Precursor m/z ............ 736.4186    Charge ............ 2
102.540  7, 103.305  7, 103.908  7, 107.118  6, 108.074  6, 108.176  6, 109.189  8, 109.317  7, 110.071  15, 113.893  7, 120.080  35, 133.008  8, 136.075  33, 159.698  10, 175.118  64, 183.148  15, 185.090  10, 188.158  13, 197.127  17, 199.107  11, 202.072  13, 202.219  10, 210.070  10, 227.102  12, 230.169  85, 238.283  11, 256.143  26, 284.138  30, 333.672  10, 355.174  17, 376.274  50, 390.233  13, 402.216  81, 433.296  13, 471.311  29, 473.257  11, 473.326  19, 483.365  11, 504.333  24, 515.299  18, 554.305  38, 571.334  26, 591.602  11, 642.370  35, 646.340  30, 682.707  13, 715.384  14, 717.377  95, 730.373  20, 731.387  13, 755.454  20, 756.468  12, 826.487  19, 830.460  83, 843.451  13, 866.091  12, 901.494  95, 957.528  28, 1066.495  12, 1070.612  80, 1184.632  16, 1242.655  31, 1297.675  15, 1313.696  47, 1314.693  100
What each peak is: y1+ +R 175.12 | y4+ +PWI 571.33 | y5+ +A 642.37 | y6+ +I 755.45 | y7+ +A 826.49 | y8+ +M 957.53 | y9+ +I 1070.61 | b2+ +[TMT6plex]-GD 402.22 | b3+ +I 515.30 | b4+ +M 646.34 | b5+ +A 717.38 | b6+ +I 830.46 | b7+ +A 901.49 | b9+ +PW 1184.63 | y4-NH3+ 554.31 | internal-PW-CO 256.14 | internal-PW 284.14 | internal-APW 355.17 | tag ion 230.17
Interpretation: [TMT6plex]-GDIMAIAPWIR
P(correct): 0.99
Calculated monoisotopic mass: 1470.8220 Da; Cleavages seen: 8 of 10; Residues whose order the peaks leave open: G1-D2, P8-W9

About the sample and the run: The origin of the sample is Felis catus. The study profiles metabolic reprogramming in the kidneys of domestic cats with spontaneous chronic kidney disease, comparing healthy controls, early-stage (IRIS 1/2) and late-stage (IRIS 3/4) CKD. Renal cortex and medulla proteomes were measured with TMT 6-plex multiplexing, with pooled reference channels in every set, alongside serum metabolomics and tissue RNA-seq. Tissue bead-beaten in RIPA, spiked with beta-lactoglobulin, reduced, alkylated, acetone precipitated, trypsin/Lys-C digested, TMT 6-plex labelled, pooled, RP and SCX cleaned; nanoLC-MS/MS on Orbitrap Fusion Lumos, three injections per TMT set. Sample details: material: kidney cortex. Proteolysis was carried out with trypsin. The measurements were made on Orbitrap Fusion Lumos.